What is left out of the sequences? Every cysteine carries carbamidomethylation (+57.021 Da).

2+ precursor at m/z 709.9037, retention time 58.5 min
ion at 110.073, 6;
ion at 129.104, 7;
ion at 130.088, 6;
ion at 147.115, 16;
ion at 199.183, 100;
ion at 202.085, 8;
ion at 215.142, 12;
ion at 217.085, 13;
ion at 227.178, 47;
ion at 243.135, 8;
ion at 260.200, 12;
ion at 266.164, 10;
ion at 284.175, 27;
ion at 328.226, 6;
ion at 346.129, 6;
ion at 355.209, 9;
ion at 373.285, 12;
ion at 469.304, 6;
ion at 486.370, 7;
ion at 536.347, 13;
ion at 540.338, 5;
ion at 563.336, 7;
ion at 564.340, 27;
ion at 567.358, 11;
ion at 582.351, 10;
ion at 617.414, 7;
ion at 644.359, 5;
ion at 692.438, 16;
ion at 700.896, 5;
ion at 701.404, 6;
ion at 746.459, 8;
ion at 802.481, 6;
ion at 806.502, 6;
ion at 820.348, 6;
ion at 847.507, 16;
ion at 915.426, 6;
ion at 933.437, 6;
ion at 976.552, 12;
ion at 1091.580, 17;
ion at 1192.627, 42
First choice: LLTDETEMLLLK (confident)
Modifications: none | Formula: C63H111N13O21S | Monoisotopic mass: 1417.7738 Da | Mass error: +13.4 ppm | Explained intensity: 66% | Bonds covered: 10 of 11 | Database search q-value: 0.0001 | Order taken from the database: none
Fragment matches: 199.18 -> a2, 227.18 -> b2, 1192.63 -> y10, 1091.58 -> y9, 847.51 -> y7, 147.12 -> y1, 217.09 -> int(TD), 215.14 -> int(LT), 260.20 -> y2, 373.29 -> y3, 976.55 -> y8, 746.46 -> y6, 617.41 -> y5, 486.37 -> y4, 129.10 -> y1-H2O, 130.09 -> y1-NH3, 346.13 -> int(TDE), 933.44 -> b8, 328.23 -> b3, 915.43 -> b8-H2O, 644.36 -> y11-H2O²⁺, 700.90 -> precursor-H2O²⁺

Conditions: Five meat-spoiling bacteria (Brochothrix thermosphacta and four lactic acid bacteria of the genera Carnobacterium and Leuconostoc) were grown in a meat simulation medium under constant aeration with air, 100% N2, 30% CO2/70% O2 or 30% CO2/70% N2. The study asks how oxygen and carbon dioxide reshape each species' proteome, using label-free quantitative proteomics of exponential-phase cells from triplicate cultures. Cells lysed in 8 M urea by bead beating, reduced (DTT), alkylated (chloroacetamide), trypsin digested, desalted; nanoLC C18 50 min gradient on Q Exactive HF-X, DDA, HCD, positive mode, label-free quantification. Sample conditions: material: bacterial cells; medium: meat simulation medium; time: exponential growth phase. Proteolytic enzyme: trypsin. The peptide ions were fragmented by HCD; the mass spectrometer was Q Exactive HF-X.